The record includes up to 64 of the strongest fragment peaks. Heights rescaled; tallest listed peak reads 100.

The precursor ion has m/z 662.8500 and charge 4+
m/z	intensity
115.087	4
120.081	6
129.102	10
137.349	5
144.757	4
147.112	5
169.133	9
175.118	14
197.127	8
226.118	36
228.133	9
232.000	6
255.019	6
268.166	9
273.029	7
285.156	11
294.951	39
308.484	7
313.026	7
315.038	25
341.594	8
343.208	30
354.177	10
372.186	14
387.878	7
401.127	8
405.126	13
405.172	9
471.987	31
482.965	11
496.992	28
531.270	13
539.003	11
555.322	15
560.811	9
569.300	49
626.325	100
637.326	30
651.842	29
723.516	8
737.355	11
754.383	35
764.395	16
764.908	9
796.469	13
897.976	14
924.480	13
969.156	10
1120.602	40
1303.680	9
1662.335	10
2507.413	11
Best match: NKEPPAPAQQLQPQPVAVQGPEPAR isolated at M+1
Estimated confidence: 90%
Mods: none
Molecular formula: C116H187N35O36
Monoisotopic mass: 2646.3878 Da
Matched intensity: 60%
Organism: Homo sapiens
Stretches of unproven order: N1-E3, P4-A6, P7-Q10, L11-Q12, P13-Q14, P15-V16, P21-E22, P23-A24
Peak identities: 169.133 is internal PV-CO | 175.118 is y1 | 197.127 is internal PV | 226.118 is b2-NH3 | 228.133 is internal VQ | 268.166 is internal PVA | 285.156 is y5^2 | 343.208 is y3 | 354.177 is b3-H2O | 372.186 is b3 | 531.270 is b10^2 | 560.811 is y11^2 | 569.300 is y5 | 626.325 is y6 | 637.326 is b6 | 651.842 is b12^2 | 737.355 is y7-NH3 | 754.383 is y7 | 764.395 is b14^2 | 897.976 is b17^2 | 924.480 is y9 | 1120.602 is y11

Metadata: Species: Homo sapiens. The peptides result from digestion with trypsin. Fragment ions were generated by HCD.